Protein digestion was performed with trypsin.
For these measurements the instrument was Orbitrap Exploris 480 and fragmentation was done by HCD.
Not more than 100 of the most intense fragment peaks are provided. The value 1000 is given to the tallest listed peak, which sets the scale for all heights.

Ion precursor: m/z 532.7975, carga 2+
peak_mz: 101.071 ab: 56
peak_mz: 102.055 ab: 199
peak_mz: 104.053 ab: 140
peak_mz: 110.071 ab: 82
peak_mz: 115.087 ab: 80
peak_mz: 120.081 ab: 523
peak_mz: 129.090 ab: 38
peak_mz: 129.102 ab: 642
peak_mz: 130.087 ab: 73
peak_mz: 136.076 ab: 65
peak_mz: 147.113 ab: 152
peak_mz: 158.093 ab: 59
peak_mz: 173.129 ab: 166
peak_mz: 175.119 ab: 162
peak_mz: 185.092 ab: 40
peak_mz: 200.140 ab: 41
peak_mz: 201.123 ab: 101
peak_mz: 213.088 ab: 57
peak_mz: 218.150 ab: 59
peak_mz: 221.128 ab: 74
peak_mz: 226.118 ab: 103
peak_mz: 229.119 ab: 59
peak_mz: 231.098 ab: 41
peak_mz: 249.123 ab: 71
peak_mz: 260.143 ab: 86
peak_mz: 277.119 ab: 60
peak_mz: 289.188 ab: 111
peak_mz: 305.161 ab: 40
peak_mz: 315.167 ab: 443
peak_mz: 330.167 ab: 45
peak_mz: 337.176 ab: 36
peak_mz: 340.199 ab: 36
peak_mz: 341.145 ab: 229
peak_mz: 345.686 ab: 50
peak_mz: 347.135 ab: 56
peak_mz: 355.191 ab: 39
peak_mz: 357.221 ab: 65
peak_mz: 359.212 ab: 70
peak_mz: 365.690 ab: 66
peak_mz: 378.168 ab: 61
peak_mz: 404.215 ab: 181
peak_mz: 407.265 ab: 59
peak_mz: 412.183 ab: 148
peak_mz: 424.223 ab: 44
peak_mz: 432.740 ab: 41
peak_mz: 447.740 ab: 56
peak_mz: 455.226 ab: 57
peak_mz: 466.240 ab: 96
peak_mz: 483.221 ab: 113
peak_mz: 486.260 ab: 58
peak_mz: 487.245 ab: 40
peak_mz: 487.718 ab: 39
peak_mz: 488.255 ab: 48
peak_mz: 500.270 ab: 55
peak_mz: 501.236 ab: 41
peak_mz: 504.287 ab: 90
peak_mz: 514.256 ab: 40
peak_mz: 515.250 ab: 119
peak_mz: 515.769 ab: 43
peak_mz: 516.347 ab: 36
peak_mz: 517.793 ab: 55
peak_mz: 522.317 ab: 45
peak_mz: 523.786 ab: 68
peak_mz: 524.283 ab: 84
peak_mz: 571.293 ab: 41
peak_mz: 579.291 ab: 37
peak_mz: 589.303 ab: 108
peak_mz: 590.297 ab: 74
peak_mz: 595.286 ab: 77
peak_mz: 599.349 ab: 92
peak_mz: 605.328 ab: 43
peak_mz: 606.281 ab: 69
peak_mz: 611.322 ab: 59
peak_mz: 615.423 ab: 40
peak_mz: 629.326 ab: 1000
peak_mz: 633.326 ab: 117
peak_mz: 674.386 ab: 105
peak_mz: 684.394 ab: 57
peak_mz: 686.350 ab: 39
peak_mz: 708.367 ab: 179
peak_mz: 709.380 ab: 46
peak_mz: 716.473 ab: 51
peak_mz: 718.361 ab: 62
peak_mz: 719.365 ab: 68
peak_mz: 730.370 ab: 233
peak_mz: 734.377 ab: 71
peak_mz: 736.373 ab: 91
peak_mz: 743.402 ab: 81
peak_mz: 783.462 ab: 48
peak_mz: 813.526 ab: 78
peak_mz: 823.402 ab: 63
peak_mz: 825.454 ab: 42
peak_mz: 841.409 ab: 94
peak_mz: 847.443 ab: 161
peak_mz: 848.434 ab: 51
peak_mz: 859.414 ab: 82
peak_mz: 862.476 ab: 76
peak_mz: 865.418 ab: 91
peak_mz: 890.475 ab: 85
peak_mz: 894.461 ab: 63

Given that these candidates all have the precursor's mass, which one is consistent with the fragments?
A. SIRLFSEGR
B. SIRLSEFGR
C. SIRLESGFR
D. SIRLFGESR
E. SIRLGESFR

C = SIRLESGFR. Matched ions (b and y): 7 for A, 7 for B, 10 for C, 8 for D and 8 for E.

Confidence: firm, 99%
Annotated peaks:
* 120.08 = immonium F
* 102.06 = immonium E
* 708.37 = y6+
* 173.13 = a2+
* 175.12 = y1+
* 847.44 = y7-NH3+
* 201.12 = b2+
* 466.24 = y4+
* 599.35 = b5+
* 890.48 = b8+
* 524.28 = parent-NH3++
* 743.40 = b7+
* 595.29 = y5+
* 862.48 = a8+
* 523.79 = parent-H2O++
* 357.22 = b3+
* 158.09 = y1-NH3+
* 345.69 = y6-H2O++
* 330.17 = int LES
* 424.22 = y7-NH3++
* 432.74 = y7++
* 305.16 = y2-NH3+
* 340.20 = b3-NH3+
Looks chimeric with: MKVETFETPQDAAK (3+), giving y1+ 147.11, y2+ 218.15, b2+ 260.14, y3+ 289.19, b3+ 359.21, y4+ 404.22, b4+ 488.26, b5+ 589.30, y6+ 629.33, y7+ 730.37, b6+ 736.37, y8+ 859.41